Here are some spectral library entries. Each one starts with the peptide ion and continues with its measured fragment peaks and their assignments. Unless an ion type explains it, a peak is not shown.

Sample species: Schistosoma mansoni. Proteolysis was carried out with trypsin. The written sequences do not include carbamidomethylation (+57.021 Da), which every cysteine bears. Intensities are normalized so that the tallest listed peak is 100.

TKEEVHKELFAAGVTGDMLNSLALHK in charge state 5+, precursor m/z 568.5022
228.134 8 int AGV
230.150 19 b2
258.145 7 int GVT
266.161 21 y2-H2O
274.103 55 int TGD
284.171 40 y2
299.171 28 int AAGV
304.096 11 int GDM
359.193 8 b3
397.256 20 y3
468.293 48 y4
581.377 16 y5
668.410 38 y6
720.880 8 b13++
765.427 7 y7-NH3
782.452 100 y7
895.537 59 y8
1026.573 24 y9
1141.598 7 y10
Probability: 0.99